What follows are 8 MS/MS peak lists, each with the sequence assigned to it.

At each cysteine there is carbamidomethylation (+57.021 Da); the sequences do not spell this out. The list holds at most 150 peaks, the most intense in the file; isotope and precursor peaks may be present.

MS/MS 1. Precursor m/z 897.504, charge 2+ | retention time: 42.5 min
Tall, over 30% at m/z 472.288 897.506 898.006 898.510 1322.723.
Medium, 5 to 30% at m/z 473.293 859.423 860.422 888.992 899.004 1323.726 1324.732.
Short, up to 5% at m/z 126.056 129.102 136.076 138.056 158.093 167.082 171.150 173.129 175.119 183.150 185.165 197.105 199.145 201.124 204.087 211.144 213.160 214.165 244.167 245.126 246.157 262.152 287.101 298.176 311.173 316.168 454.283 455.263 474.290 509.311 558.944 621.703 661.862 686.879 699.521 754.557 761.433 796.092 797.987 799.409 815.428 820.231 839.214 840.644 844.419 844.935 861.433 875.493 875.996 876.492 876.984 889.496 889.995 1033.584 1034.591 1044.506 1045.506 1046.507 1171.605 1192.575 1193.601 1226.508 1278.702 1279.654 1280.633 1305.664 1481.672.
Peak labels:
- 175.119: y1
- 262.152: y2
- 472.288: y4
- 1033.584: y9
- 201.124: b2
- 761.433: b6
- 1322.723: b11
- 661.862: b11^2+
- 158.093: y1-NH3
- 245.126: y2-NH3
- 454.283: y4-H2O
- 455.263: y4-NH3
- 173.129: a2
- 888.992: prec-NH3^2+
- 897.506: prec^2+
- 183.150: int(PI-CO)
- 185.165: int(VL-CO)
- 211.144: int(PI)
- 213.160: int(VL)
- 298.176: int(PIS)
- 136.076: imm(Y)
- 214.165: int(VL) M+1
- 473.293: y4 M+1
- 889.496: prec-NH3^2+ M+1
- 889.995: prec-NH3^2+ M+2
- 898.006: prec^2+ M+1
- 898.510: prec^2+ M+2
- 899.004: prec^2+ M+3
- 1034.591: y9 M+1
- 1323.726: b11 M+1
- 1324.732: b11 M+2
Possible identities:
1. TVLQYRPVHIDPISR - 90%
Chemical formula: C81H132N24O22 | Calculated monoisotopic mass: 1792.9948 Da | Matched intensity: 83%

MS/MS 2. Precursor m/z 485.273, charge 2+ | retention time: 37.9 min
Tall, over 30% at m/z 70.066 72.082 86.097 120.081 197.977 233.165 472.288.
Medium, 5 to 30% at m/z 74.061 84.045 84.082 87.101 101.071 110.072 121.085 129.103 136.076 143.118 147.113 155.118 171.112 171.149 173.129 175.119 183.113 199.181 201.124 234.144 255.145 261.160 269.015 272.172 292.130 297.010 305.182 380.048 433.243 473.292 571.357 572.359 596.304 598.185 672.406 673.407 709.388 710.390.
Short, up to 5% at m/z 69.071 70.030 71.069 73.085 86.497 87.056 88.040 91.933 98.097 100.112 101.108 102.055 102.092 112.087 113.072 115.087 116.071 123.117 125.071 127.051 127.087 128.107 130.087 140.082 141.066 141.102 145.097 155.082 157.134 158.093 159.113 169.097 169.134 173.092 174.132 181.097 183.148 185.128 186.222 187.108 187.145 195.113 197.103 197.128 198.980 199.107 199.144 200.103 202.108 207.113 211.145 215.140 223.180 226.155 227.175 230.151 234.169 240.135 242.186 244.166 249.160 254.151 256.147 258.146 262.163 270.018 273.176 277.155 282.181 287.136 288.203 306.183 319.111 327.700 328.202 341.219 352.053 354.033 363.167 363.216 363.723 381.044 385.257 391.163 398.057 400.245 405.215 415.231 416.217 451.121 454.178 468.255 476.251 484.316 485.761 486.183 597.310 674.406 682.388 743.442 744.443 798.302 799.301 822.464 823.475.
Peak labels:
- 147.113: y1
- 234.144: y2
- 305.182: y3
- 709.388: y6
- 822.464: y7
- 261.160: b2
- 129.103: y1-H2O
- 130.087: y1-NH3
- 233.165: a2
- 405.215: int(EFK)
- 476.251: int(EFKA)
- 84.045: imm(E-H2O)
- 84.082: imm(K-NH3)
- 86.097: imm(L/I)
- 101.108: imm(K)
- 102.055: imm(E)
- 120.081: imm(F)
- 87.101: imm(L/I) M+1
- 121.085: imm(F) M+1
- 234.169: a2 M+1
- 262.163: b2 M+1
- 306.183: y3 M+1
- 710.390: y6 M+1
- 823.475: y7 M+1
Possible identities:
1. FLEFKASK - 85%
2. anything else - 15%
Chemical formula: C47H72N10O12 | Calculated monoisotopic mass: 968.5331 Da | Matched intensity: 36%

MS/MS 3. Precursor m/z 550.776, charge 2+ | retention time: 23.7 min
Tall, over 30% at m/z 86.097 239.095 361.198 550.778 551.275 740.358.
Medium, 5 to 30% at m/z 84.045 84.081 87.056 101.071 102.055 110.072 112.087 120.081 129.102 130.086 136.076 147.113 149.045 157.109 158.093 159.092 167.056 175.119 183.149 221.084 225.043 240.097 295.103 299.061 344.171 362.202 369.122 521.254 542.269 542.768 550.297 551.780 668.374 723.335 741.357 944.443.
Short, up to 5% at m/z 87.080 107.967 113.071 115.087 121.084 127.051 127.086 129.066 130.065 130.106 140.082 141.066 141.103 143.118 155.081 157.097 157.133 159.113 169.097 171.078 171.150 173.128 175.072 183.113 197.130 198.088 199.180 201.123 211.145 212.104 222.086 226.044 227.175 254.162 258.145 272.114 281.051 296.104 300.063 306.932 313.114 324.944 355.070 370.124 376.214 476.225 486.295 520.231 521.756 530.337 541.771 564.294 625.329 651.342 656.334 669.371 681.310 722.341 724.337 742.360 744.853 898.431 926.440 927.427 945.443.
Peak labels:
- 175.119: y1
- 361.198: y2
- 476.225: y3
- 944.443: y7
- 254.162: b2
- 625.329: b5
- 740.358: b6
- 926.440: b7
- 157.109: y1-H2O
- 158.093: y1-NH3
- 344.171: y2-NH3
- 927.427: y7-NH3
- 722.341: b6-H2O
- 723.335: b6-NH3
- 541.771: prec-H2O^2+
- 542.269: prec-NH3^2+
- 550.778: prec^2+
- 183.149: int(PL-CO)
- 211.145: int(PL)
- 84.045: imm(E-H2O)
- 86.097: imm(L/I)
- 102.055: imm(E)
- 112.087: imm(R-NH3)
- 159.092: imm(W)
- 362.202: y2 M+1
- 542.768: prec-NH3^2+ M+1
- 551.275: prec^2+ M+1
- 551.780: prec^2+ M+2
- 724.337: b6-NH3 M+1
- 741.357: b6 M+1
- 742.360: b6 M+2
- 945.443: y7 M+1
Possible identities:
1. RPLEEDWR - 99%
Chemical formula: C48H73N15O15 | Calculated monoisotopic mass: 1099.5411 Da | Matched intensity: 58%

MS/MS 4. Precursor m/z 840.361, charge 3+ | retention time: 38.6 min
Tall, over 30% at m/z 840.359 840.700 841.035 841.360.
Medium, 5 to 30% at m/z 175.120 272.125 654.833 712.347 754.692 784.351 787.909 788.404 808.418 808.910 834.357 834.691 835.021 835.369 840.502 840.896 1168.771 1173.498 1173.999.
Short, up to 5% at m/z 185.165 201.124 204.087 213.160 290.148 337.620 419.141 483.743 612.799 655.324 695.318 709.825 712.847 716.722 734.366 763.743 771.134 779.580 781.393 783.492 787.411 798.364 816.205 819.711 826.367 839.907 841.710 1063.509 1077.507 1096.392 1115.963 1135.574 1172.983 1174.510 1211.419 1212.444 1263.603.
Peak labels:
- 175.120: y1
- 290.148: y2
- 654.833: y10^2+
- 712.347: y11^2+
- 1096.392: b8
- 1211.419: b9
- 834.357: b13^2+
- 1172.983: b18^2+
- 1077.507: y8-NH3
- 712.847: y11^2+ M+1
Possible identities:
1. ECERDYQDDTLELYNREDR - 90%
Chemical formula: C102H155N31O42S | Calculated monoisotopic mass: 2518.0667 Da | Matched intensity: 9%

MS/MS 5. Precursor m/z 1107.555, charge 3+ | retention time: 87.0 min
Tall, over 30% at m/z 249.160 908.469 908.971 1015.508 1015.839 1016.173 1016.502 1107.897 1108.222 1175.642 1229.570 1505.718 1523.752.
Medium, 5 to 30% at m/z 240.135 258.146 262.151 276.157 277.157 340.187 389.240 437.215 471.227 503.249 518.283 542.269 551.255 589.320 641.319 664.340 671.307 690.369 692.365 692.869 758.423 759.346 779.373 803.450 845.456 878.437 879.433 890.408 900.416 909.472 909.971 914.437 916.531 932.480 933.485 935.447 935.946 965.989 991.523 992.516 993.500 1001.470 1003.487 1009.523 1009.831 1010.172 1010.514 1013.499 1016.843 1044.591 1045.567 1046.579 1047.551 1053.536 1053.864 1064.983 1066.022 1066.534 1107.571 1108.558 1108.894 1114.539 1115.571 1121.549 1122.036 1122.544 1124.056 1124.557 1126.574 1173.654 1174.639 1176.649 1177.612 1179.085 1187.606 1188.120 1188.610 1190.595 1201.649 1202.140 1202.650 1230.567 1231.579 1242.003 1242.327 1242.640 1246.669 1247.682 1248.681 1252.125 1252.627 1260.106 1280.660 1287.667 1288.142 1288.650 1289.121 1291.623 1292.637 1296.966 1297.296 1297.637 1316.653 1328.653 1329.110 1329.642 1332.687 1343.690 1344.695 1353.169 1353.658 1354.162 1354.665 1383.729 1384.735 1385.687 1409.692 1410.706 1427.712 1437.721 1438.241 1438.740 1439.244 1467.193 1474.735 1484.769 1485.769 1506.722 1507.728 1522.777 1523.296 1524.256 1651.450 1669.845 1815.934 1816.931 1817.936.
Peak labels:
- 276.157: y2
- 389.240: y3
- 518.283: y4
- 589.320: y5
- 690.369: y6
- 803.450: y7
- 916.531: y8
- 1044.591: y9
- 1175.642: y10
- 1246.669: y11
- 1383.729: y12
- 692.365: y12^2+
- 1484.769: y13
- 1815.934: y16
- 908.469: y16^2+
- 965.989: y17^2+
- 1066.022: y19^2+
- 1187.606: y21^2+
- 1252.125: y22^2+
- 1287.667: y23^2+
- 1353.169: y24^2+
- 1409.692: y25^2+
- 1522.777: y27^2+
- 1015.508: y27^3+
- 277.157: b2
- 503.249: b4
- 1190.595: b10
- 1505.718: b13
- 258.146: y2-H2O
- 1013.499: y18-H2O^2+
- 1114.539: y20-H2O^2+
- 1179.085: y21-NH3^2+
- 1064.983: b19-NH3^2+
- 249.160: a2
- 340.187: int(LPE)
- 471.227: int(PELM)
- 542.269: int(PELMA)
- 671.307: int(PELMAE)
- 692.869: y12^2+ M+1
- 908.971: y16^2+ M+1
- 909.472: y16^2+ M+2
- 909.971: y16^2+ M+3
- 1015.839: y27^3+ M+1
- 1016.173: y27^3+ M+2
- 1016.502: y27^3+ M+3
- 1176.649: y10 M+1
- 1247.682: y11 M+1
- 1248.681: y11 M+2
- 1252.627: y22^2+ M+1
- 1384.735: y12 M+1
- 1485.769: y13 M+1
- 1506.722: b13 M+1
- 1507.728: b13 M+2
- 1816.931: y16 M+1
- 1817.936: y16 M+2
Possible identities:
1. YLPELMAEKDSLDPSFTHAMQLLTAEIEK - 99%
Chemical formula: C148H234N34O48S2 | Calculated monoisotopic mass: 3319.6356 Da | Matched intensity: 49%

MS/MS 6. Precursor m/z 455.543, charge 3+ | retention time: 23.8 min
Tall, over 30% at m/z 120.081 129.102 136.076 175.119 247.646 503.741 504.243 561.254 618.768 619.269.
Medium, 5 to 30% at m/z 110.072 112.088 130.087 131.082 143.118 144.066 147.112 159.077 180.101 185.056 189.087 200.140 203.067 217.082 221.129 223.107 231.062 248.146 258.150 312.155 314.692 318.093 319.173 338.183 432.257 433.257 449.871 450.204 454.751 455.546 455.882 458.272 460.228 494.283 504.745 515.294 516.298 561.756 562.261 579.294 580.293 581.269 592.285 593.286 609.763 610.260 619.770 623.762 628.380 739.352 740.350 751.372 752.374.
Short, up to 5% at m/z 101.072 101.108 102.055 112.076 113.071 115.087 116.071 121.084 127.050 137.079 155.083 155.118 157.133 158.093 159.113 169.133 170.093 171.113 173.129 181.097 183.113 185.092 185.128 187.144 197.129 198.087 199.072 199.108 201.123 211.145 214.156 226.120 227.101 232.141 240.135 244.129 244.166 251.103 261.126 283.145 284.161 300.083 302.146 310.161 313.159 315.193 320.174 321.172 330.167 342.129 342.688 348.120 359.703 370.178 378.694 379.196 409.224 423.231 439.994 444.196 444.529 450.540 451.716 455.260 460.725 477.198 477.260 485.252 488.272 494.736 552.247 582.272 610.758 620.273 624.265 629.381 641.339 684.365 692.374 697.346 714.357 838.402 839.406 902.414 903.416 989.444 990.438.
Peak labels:
- 175.119: y1
- 338.183: y2
- 494.283: y3
- 247.646: y3^2+
- 378.694: y5^2+
- 460.228: y6^2+
- 503.741: y7^2+
- 561.254: y8^2+
- 618.768: y9^2+
- 244.129: b2
- 158.093: y1-NH3
- 320.174: y2-H2O
- 477.260: y3-NH3
- 592.285: y4-NH3
- 739.352: y5-NH3
- 370.178: y5-NH3^2+
- 902.414: y6-NH3
- 451.716: y6-NH3^2+
- 989.444: y7-NH3
- 494.736: y7-H2O^2+
- 552.247: y8-H2O^2+
- 609.763: y9-H2O^2+
- 610.260: y9-NH3^2+
- 226.120: b2-H2O
- 227.101: b2-NH3
- 342.129: b3-NH3
- 101.108: a1
- 449.871: prec-NH3^3+
- 455.546: prec^3+
- 185.056: int(DS-H2O)
- 203.067: int(DS)
- 223.107: int(SY-CO)
- 231.062: int(DD)
- 251.103: int(SY)
- 300.083: int(DDS-H2O)
- 318.093: int(DDS)
- 112.088: imm(R-NH3)
- 120.081: imm(F)
- 136.076: imm(Y)
- 121.084: imm(F) M+1
- 137.079: imm(Y) M+1
- 248.146: y3^2+ M+1
- 379.196: y5^2+ M+1
- 450.204: prec-NH3^3+ M+1
- 450.540: prec-NH3^3+ M+2
- 455.882: prec^3+ M+1
- 460.725: y6^2+ M+1
- 504.243: y7^2+ M+1
- 504.745: y7^2+ M+2
- 561.756: y8^2+ M+1
- 562.261: y8^2+ M+2
- 593.286: y4-NH3 M+1
- 610.758: y9-NH3^2+ M+1
- 619.269: y9^2+ M+1
- 619.770: y9^2+ M+2
- 620.273: y9^2+ M+3
- 740.350: y5-NH3 M+1
- 903.416: y6-NH3 M+1
Possible identities:
1. KDDSYFDRYR - 99%
Chemical formula: C60H85N17O20 | Calculated monoisotopic mass: 1363.6157 Da | Matched intensity: 62%

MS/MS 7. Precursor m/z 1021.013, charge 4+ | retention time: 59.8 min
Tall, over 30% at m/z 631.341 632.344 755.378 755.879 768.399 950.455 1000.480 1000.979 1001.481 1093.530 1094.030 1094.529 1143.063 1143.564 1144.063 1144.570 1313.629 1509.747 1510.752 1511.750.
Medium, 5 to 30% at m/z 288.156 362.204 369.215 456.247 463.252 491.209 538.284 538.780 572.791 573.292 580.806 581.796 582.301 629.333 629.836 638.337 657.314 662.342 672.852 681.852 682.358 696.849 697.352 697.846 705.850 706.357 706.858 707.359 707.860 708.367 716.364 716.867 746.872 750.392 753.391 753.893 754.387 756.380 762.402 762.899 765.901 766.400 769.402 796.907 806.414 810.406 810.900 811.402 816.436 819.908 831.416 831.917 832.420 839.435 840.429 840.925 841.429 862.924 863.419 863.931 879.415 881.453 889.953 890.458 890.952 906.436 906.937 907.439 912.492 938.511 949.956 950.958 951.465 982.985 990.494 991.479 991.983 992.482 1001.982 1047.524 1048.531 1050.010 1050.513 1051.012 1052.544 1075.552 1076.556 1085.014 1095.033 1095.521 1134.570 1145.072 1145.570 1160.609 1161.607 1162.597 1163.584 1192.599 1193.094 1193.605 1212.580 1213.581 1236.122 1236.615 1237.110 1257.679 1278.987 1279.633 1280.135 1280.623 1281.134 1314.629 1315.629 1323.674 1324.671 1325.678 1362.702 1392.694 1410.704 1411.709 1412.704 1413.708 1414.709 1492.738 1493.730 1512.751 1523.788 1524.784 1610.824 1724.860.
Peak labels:
- 362.204: y3
- 463.252: y4
- 631.341: y6
- 768.399: y7
- 839.435: y8
- 938.511: y9
- 1052.544: y10
- 1212.580: y11
- 1313.629: y12
- 657.314: y12^2+
- 1412.704: y13
- 1509.747: y14
- 755.378: y14^2+
- 1724.860: y16
- 862.924: y16^2+
- 906.436: y17^2+
- 949.956: y18^2+
- 1000.480: y19^2+
- 1050.010: y20^2+
- 1093.530: y21^2+
- 1143.063: y22^2+
- 1192.599: y23^2+
- 1236.122: y24^2+
- 1279.633: y25^2+
- 816.436: b7
- 990.494: b9
- 1047.524: b10
- 1160.609: b11
- 580.806: b11^2+
- 1323.674: b12
- 662.342: b12^2+
- 1410.704: b13
- 705.850: b13^2+
- 1523.788: b14
- 762.402: b14^2+
- 1610.824: b15
- 750.392: y7-H2O
- 1492.738: y14-NH3
- 746.872: y14-NH3^2+
- 810.406: y15-H2O^2+
- 810.900: y15-NH3^2+
- 991.479: y19-H2O^2+
- 1085.014: y21-NH3^2+
- 1392.694: b13-H2O
- 696.849: b13-H2O^2+
- 753.391: b14-H2O^2+
- 796.907: b15-H2O^2+
- 889.953: b17-H2O^2+
- 288.156: int(SLS)
- 632.344: y6 M+1
- 697.352: b13-H2O^2+ M+1
- 706.357: b13^2+ M+1
- 706.858: b13^2+ M+2
- 753.893: b14-H2O^2+ M+1
- 755.879: y14^2+ M+1
- 756.380: y14^2+ M+2
- 762.899: b14^2+ M+1
- 769.402: y7 M+1
- 811.402: y15-NH3^2+ M+1
- 863.419: y16^2+ M+1
- 890.458: b17-H2O^2+ M+1
- 890.952: b17-H2O^2+ M+2
- 906.937: y17^2+ M+1
- 907.439: y17^2+ M+2
- 950.455: y18^2+ M+1
- 950.958: y18^2+ M+2
- 951.465: y18^2+ M+3
- 991.983: y19-H2O^2+ M+1
- 992.482: y19-H2O^2+ M+2
- 1000.979: y19^2+ M+1
- 1001.481: y19^2+ M+2
- 1001.982: y19^2+ M+3
- 1048.531: b10 M+1
- 1050.513: y20^2+ M+1
- 1051.012: y20^2+ M+2
- 1094.030: y21^2+ M+1
- 1094.529: y21^2+ M+2
- 1095.033: y21^2+ M+3
- 1143.564: y22^2+ M+1
- 1144.063: y22^2+ M+2
- 1144.570: y22^2+ M+3
- 1161.607: b11 M+1
- 1193.094: y23^2+ M+1
- 1193.605: y23^2+ M+2
- 1213.581: y11 M+1
- 1236.615: y24^2+ M+1
- 1237.110: y24^2+ M+2
- 1280.135: y25^2+ M+1
- 1314.629: y12 M+1
- 1315.629: y12 M+2
- 1324.671: b12 M+1
- 1325.678: b12 M+2
- 1411.709: b13 M+1
- 1413.708: y13 M+1
- 1414.709: y13 M+2
- 1493.730: y14-NH3 M+1
- 1510.752: y14 M+1
- 1511.750: y14 M+2
- 1512.751: y14 M+3
- 1524.784: b14 M+1
Possible identities:
1. TFPSVRQSSGLYSLSSVVSVTSSSQPVTCNVAHPATNTK - 99%
Chemical formula: C174H282N50O61S | Calculated monoisotopic mass: 4080.0222 Da | Matched intensity: 78%

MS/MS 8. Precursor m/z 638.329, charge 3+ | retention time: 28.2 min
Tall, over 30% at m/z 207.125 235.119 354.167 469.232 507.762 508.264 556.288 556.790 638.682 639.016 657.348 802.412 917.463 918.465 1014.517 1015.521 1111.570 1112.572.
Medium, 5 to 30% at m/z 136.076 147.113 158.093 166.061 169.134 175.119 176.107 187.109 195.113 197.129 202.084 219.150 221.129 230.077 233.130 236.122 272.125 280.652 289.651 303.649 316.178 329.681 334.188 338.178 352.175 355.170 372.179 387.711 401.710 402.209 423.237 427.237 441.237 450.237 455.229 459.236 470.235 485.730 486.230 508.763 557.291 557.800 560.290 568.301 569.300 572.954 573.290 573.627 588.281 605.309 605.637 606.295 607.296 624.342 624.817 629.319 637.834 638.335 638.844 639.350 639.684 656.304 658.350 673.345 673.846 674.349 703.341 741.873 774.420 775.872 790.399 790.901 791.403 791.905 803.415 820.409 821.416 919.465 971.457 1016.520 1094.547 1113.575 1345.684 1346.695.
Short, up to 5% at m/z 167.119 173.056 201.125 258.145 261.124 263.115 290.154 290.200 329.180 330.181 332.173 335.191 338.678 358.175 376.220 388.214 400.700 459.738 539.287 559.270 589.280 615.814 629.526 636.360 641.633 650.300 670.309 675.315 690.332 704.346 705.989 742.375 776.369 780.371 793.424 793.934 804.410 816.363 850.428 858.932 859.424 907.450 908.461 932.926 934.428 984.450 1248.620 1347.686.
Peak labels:
- 175.119: y1
- 423.237: y3
- 560.290: y4
- 280.652: y4^2+
- 657.348: y5
- 329.180: y5^2+
- 820.409: y6
- 917.463: y7
- 459.236: y7^2+
- 1014.517: y8
- 507.762: y8^2+
- 1111.570: y9
- 556.288: y9^2+
- 1248.620: y10
- 624.817: y10^2+
- 1345.684: y11
- 673.345: y11^2+
- 741.873: y12^2+
- 790.399: y13^2+
- 858.932: y14^2+
- 572.954: y14^3+
- 907.450: y15^2+
- 605.309: y15^3+
- 197.129: b2
- 334.188: b3
- 568.301: b5
- 802.412: b7
- 401.710: b7^2+
- 450.237: b8^2+
- 158.093: y1-NH3
- 1094.547: y9-NH3
- 615.814: y10-H2O^2+
- 316.178: b3-H2O
- 169.134: a2
- 774.420: a7
- 167.119: int(PP-CO)
- 195.113: int(PP)
- 207.125: int(PH-CO)
- 233.130: int(PY-CO)
- 235.119: int(PH)
- 261.124: int(PY)
- 332.173: int(PHP)
- 358.175: int(PPY)
- 372.179: int(HPH)
- 455.229: int(PPPY)
- 469.232: int(PHPH)
- 703.341: int(PHPHPH)
- 136.076: imm(Y)
- 236.122: int(PH) M+1
- 335.191: b3 M+1
- 402.209: b7^2+ M+1
- 459.738: y7^2+ M+1
- 470.235: int(PHPH) M+1
- 508.264: y8^2+ M+1
- 508.763: y8^2+ M+2
- 556.790: y9^2+ M+1
- 557.291: y9^2+ M+2
- 569.300: b5 M+1
- 573.290: y14^3+ M+1
- 573.627: y14^3+ M+2
- 658.350: y5 M+1
- 673.846: y11^2+ M+1
- 674.349: y11^2+ M+2
- 704.346: int(PHPHPH) M+1
- 742.375: y12^2+ M+1
- 790.901: y13^2+ M+1
- 791.403: y13^2+ M+2
- 791.905: y13^2+ M+3
- 803.415: b7 M+1
- 821.416: y6 M+1
- 918.465: y7 M+1
- 919.465: y7 M+2
- 1015.521: y8 M+1
- 1016.520: y8 M+2
- 1112.572: y9 M+1
- 1113.575: y9 M+2
- 1346.695: y11 M+1
Possible identities:
1. VPHPHPHPPPYPHFTR - 99%
Chemical formula: C92H125N27O19 | Calculated monoisotopic mass: 1911.9645 Da | Matched intensity: 70%

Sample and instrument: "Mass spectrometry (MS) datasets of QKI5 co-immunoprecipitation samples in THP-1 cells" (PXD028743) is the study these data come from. The sample comes from Homo sapiens. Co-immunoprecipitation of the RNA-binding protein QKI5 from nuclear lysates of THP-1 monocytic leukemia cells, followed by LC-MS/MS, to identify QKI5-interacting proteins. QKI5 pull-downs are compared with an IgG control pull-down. Experimental condition: strain: THP-1; material: nuclear lysate; treatment: anti-QKI5 immunoprecipitation. Protein cleavage by trypsin. The spectra come from Q Exactive, and fragmentation was by HCD.